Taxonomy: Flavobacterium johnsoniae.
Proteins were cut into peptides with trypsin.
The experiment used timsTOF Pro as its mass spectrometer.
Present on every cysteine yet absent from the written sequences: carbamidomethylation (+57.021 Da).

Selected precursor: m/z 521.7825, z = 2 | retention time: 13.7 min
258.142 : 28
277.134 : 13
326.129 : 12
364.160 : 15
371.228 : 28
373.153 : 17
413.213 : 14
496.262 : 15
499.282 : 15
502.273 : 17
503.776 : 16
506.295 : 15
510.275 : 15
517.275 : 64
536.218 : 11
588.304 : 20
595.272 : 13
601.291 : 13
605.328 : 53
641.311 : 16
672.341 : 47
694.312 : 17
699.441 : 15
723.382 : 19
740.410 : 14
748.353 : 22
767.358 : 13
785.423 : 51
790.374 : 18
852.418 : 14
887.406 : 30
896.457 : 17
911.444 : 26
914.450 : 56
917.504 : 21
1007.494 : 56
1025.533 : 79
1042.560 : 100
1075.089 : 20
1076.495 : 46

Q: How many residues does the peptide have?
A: Length: 8 residues.

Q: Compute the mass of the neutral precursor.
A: In daltons, 1041.550, from (m/z − 1.00728) × 2.

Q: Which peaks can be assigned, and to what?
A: 672.341 (y5), 785.423 (y6 +L), 914.450 (y7 +E), 258.142 (b2 +KE), 371.228 (b3 +L), 605.328 (b5 +YA), 896.457 (b7 +YQ), 517.275 (b4-NH3), 588.304 (b5-NH3), 1042.560 (precursor)

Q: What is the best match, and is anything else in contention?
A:
#1 KELYAYQK: 95%

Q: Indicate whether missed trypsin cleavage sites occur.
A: Cleavage was missed after K1, for a total of 1.

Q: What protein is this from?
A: Superfamily II DNA or RNA helicase (SAMN05444388_110136, A0A1M6TNR7), residues 14 to 21; number of other genes with the same peptide: 1.

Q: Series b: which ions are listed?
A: b2, b3, b5 and b7.

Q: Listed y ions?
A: y5, y6 and y7.